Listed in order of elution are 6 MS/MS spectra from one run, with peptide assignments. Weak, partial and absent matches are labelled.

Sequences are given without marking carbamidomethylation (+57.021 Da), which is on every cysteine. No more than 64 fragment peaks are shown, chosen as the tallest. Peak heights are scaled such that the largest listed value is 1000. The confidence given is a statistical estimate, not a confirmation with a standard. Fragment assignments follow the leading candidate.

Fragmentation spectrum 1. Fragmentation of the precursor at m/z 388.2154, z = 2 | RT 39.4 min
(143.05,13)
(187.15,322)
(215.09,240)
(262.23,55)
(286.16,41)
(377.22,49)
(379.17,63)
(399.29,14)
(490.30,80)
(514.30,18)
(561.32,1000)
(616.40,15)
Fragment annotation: 187.15 (a(2)), 215.09 (b(2)), 262.23 (y(2)), 286.16 (b(3)), 379.17 (p-H2O++), 490.30 (y(4)), 514.30 (b(5)), 561.32 (y(5))
Assignment: TIADLDK
Confidence: 70%
Alternatives: none found
Measured neutral mass: 774.416 Da

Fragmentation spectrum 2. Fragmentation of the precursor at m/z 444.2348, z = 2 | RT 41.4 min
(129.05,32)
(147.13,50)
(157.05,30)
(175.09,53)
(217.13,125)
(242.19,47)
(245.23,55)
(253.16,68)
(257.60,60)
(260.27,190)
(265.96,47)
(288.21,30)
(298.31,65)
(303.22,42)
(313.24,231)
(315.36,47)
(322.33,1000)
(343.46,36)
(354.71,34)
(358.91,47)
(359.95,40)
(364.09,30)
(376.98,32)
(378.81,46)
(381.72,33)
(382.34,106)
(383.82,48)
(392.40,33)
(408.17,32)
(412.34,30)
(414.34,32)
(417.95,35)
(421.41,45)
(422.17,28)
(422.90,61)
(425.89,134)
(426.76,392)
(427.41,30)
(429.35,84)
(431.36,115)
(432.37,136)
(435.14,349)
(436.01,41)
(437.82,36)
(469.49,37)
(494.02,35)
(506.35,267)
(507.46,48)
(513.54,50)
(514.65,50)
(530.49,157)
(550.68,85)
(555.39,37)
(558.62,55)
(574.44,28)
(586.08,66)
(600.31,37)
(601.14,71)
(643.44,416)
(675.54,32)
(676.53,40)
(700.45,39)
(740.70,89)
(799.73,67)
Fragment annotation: 175.09 (y(1)), 217.13 (a(2)), 245.23 (b(2)), 288.21 (y(2)), 313.24 (y(5)-H2O++), 322.33 (y(5)++), 382.34 (b(3)), 435.14 (p-H2O++), 506.35 (y(4)), 507.46 (y(4) isotope), 600.31 (b(5)), 643.44 (y(5))
Assignment: MIHSMIR
Confidence: 85%
Alternatives: none found
Modifications: none
Matched intensity: 46%
Cleavages seen: 4 of 6
Measured neutral mass: 886.455 Da
Stretches of unproven order: M1-I2, S4-M5

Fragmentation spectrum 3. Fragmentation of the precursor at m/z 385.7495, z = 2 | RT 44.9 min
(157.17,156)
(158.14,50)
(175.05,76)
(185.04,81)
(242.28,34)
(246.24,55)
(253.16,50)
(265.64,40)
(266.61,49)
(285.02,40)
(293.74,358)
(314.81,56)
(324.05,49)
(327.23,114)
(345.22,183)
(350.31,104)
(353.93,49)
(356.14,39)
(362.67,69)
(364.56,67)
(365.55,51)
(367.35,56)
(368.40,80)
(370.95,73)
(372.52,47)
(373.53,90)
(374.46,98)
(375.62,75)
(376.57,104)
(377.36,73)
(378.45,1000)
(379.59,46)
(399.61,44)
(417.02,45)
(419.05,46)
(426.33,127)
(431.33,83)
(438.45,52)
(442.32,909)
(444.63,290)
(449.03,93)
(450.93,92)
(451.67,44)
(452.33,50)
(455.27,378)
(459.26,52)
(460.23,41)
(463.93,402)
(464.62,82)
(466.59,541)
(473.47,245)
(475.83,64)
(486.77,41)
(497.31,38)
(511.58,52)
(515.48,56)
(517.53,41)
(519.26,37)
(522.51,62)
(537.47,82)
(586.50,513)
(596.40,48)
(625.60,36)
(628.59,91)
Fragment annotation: 157.17 (a(2) or y(1)-H2O), 175.05 (y(1)), 185.04 (b(2)), 293.74 (y(5)++), 327.23 (y(3)-H2O), 345.22 (y(3)), 350.31 (y(6)++), 426.33 (b(4)), 473.47 (y(4)), 497.31 (b(5)), 586.50 (y(5)), 596.40 (b(6))
Assignment: AIIQAVR
Confidence: 85%
Alternatives: none found
Modifications: none
Matched intensity: 25%
Cleavages seen: 6 of 6
Measured neutral mass: 769.484 Da
Stretches of unproven order: none

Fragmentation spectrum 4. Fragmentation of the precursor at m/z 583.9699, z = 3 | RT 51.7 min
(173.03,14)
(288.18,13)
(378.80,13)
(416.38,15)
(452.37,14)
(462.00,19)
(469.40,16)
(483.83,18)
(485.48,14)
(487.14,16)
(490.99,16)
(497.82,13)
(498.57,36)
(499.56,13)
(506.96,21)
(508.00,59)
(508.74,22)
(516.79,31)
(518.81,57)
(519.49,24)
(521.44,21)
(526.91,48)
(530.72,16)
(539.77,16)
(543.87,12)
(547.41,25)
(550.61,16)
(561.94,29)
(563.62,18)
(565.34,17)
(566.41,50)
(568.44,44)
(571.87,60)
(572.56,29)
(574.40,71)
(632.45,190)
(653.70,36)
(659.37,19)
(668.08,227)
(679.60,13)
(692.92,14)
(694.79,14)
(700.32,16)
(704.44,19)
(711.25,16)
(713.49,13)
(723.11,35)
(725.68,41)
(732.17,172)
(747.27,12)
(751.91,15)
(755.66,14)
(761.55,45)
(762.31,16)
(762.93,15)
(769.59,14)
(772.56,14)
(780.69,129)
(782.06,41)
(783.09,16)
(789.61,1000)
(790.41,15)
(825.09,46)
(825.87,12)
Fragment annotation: 547.41 (y(9)++), 632.45 (y(11)++), 668.08 (y(12)++), 732.17 (y(13)++), 780.69 (y(14)-H2O++), 789.61 (y(14)++), 825.09 (y(15)++)
Assignment: TADQAVAAYLDDRRGK
Confidence: 90%
Alternatives: none found
Modifications: none
Matched intensity: 57%
Cleavages seen: 6 of 15
Measured neutral mass: 1748.888 Da
Stretches of unproven order: V6-A7, A8-K16

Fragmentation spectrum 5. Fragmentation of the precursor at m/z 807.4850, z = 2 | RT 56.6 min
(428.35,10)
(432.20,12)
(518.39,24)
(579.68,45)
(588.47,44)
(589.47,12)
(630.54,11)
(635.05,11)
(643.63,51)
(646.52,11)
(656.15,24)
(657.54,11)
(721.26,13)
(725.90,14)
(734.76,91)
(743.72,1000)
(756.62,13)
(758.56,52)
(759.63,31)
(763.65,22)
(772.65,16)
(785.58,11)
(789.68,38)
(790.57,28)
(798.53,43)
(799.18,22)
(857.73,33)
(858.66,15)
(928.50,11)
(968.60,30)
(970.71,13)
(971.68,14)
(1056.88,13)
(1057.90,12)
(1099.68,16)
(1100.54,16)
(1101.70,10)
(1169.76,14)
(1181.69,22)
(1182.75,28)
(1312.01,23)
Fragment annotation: -
Assignment: unidentified
Measured neutral mass: 1612.955 Da

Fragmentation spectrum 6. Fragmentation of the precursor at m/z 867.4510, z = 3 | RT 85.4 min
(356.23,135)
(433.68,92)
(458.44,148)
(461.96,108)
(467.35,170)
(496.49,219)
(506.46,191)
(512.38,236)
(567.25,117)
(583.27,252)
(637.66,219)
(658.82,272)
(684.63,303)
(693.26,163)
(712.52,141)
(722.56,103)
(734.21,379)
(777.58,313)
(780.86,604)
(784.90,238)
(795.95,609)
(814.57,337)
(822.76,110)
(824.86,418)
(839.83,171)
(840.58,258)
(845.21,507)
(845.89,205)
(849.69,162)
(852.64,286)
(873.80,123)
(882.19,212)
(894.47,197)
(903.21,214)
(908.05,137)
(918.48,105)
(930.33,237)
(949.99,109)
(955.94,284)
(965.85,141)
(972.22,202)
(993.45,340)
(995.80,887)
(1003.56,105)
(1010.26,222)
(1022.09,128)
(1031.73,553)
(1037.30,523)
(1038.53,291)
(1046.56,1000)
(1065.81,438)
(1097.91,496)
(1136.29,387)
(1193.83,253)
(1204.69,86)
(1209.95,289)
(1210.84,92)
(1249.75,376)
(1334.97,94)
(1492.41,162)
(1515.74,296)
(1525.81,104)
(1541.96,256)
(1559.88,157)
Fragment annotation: -
Assignment: unknown
Measured neutral mass: 2599.331 Da

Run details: The sample: material: root nodule bacteroids. Cleavage enzyme: trypsin. The instrument was LTQ Orbitrap, and the fragmentation method was CID. Fragment m/z values are accurate only to about 0.5.